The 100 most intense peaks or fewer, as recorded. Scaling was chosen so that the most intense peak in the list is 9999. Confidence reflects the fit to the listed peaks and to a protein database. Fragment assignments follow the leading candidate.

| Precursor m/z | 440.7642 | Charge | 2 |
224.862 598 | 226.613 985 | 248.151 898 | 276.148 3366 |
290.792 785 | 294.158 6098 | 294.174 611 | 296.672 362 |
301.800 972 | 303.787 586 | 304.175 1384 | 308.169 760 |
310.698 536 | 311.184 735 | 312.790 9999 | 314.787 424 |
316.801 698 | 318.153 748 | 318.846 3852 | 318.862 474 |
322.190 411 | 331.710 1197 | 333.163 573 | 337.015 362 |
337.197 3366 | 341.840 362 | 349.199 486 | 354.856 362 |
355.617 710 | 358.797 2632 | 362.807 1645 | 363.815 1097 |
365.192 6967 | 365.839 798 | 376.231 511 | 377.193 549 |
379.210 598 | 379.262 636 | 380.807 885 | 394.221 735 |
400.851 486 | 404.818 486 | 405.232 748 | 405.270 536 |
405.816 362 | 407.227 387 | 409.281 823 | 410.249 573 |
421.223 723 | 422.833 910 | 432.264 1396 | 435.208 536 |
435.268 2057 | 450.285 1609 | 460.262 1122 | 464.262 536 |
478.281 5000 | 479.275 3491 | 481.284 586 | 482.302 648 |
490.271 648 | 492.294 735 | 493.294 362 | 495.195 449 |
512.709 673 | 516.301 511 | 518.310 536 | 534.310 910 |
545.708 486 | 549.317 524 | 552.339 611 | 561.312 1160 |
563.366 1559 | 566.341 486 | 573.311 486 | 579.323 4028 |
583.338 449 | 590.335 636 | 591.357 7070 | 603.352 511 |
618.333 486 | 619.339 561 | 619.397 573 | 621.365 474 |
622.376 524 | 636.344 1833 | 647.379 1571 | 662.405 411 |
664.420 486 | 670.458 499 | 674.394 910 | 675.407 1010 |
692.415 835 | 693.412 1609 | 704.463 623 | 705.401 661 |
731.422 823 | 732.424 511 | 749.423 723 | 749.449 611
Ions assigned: 294.158 [b_3+ +GVH]; 365.192 [b_4+ +A]; 478.281 [b_5+ +L]; 591.357 [b_6+ +L]; 692.415 [b_7+ +T]; 749.423 [b_8+ +G]; 276.148 [b_3-H2O+]; 460.262 [b_5-H2O+]; 674.394 [b_7-H2O+]; 731.422 [b_8-H2O+]; 337.197 [a_4+]; 450.285 [a_5+]; 563.366 [a_6+]; 664.420 [a_7+]; 322.190 [int. HAL]; 732.424 [b_8-H2O+ M+1]
Peptide matches:
1. GVHALLTGL: fairly confident
Modifications: none
Elemental formula: C40H69N11O11
Monoisotopic mass: 879.5178 Da
Mass error: -4.5 ppm
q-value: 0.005
Source protein: Glutamate--cysteine ligase (CCNA_03527, A0A0H3CDJ0)
Cleavage: one end was not made by the enzyme

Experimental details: The sample under study is from Caulobacter vibrioides NA1000. Experimental condition: strain: NA1000; medium: PYE. Peptides were produced with trypsin as the protease. Measurements were performed with timsTOF Pro as the instrument.